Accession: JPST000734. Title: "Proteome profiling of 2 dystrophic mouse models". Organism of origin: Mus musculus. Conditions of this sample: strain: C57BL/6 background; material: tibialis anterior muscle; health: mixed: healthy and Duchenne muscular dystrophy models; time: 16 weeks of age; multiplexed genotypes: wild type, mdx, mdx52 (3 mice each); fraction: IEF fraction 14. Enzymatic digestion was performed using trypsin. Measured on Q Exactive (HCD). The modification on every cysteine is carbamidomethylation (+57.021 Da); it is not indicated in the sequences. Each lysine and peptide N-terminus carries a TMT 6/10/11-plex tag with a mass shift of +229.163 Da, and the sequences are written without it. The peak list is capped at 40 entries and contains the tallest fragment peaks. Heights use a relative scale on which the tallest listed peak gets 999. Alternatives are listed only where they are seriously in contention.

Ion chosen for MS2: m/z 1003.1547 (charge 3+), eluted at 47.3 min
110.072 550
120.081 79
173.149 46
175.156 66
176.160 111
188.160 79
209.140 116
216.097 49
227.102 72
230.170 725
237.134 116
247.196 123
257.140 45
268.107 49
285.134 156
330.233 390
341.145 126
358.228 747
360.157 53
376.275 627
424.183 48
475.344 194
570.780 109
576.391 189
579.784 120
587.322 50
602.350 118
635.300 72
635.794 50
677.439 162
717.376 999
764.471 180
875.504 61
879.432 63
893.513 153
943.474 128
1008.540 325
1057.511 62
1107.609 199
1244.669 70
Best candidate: QPFDPENTEEAEFHVDESTTVK - 0.99
Modified residues: only the fixed ones
Chemical formula: C126[13C]8H201N29[15N]2O47
Mass error: -2.6 ppm
Intensity explained: 87%
Bond coverage: 14 of 21
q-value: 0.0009
Interpreted peaks: H immonium (110.072), F immonium (120.081), internal HV-CO (209.140), internal NT (216.097), internal PE (227.102), cleaved tag (230.170), internal HV (237.134), internal FH-CO (257.140), internal FH (285.134), a1 (330.233), internal PEN (341.145), b1 (358.228), internal PFD (360.157), y1 (376.275), y2 (475.344), y3 (576.391), b3 (602.350), y4 (677.439), b4 (717.376), y5 (764.471), y6-H2O (875.504), y6 (893.513), b6 (943.474), y7 (1008.540), b7 (1057.511), y8 (1107.609), y9 (1244.669)